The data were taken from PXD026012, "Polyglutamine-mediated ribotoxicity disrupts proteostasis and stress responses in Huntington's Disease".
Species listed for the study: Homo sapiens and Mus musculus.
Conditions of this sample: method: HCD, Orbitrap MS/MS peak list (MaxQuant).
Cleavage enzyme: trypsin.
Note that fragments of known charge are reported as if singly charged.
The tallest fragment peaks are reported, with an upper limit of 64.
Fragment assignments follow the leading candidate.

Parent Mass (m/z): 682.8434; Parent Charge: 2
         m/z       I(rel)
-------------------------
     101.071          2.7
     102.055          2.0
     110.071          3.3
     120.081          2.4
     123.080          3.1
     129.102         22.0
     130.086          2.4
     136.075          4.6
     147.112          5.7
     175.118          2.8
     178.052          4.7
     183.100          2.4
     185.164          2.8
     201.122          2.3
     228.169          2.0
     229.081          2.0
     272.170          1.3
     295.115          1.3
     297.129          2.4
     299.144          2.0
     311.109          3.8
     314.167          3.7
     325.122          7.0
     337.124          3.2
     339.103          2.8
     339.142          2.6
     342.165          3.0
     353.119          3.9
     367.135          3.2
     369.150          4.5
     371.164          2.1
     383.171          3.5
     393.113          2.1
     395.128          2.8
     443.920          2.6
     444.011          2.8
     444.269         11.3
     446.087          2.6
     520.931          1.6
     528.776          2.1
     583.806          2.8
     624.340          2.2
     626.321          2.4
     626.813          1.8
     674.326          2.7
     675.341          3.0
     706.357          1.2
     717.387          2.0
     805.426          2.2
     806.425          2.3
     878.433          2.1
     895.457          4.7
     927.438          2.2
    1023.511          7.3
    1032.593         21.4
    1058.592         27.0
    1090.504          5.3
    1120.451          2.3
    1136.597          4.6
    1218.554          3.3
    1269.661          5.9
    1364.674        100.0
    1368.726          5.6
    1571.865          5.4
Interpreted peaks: 101.071 is immonium Q, 102.055 is immonium E, 129.102 is y1-18, 130.086 is y1-17, 136.075 is immonium Y, 147.112 is y1, 229.081 is b2, 314.167 is a3, 342.165 is b3, 626.321 is y10(2+), 674.326 is prec-17(2+), 878.433 is y7-17, 895.457 is y7, 927.438 is b8, 1023.511 is y8, 1090.504 is b9, 1136.597 is y9, 1218.554 is b10, 1364.674 is prec
Peptide call: [Acetyl]-ADIQTERAYQK
Chance of being right: 99%
Precursor mass error: -0.7 ppm
Bonds covered: 7 of 10
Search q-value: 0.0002
Neutral mass: 1363.672 Da
Order not fixed by the main ion series: T5-A8